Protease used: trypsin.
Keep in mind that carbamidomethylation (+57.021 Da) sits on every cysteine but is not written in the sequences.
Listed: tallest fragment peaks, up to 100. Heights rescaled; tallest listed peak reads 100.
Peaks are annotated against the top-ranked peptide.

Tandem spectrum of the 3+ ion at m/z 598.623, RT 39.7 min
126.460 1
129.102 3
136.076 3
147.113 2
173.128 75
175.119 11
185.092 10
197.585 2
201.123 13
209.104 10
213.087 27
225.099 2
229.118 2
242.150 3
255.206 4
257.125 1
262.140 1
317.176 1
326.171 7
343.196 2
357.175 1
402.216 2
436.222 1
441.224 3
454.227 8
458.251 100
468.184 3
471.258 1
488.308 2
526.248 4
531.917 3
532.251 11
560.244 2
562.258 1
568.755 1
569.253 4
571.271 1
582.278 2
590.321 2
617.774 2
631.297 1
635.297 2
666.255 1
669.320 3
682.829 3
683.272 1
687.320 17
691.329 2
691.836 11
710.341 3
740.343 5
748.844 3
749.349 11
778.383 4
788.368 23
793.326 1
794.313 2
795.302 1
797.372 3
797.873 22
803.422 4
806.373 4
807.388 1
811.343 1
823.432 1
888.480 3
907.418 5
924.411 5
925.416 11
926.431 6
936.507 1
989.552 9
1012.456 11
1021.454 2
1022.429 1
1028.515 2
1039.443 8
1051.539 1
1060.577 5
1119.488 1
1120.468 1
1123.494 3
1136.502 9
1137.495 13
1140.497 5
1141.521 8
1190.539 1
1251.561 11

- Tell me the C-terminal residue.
  Arginine (R).

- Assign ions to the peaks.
  175.119,y1 +R
458.251,y3 +PW
687.320,y6 +GGD
788.368,y7 +T
925.416,y8 +H
1012.456,y9 +S
691.329,y12²⁺ +LQQ
748.844,y13²⁺ +D
797.372,y14²⁺ +P
531.917,y14³⁺
201.123,b2 +SI
441.224,y3-NH3
907.418,y8-H2O
1123.494,y10-NH3
1251.561,y11-NH3
173.128,a2
185.092,internal PD-CO
213.087,internal PD
225.099,internal SH
229.118,internal DL
242.150,internal LQ
257.125,internal QQ
326.171,internal IPD
357.175,internal DLQ
454.227,internal PDLQ
669.320,internal PDLQQS

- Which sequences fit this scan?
  SIPDLQQSHTGGDPWR - 99%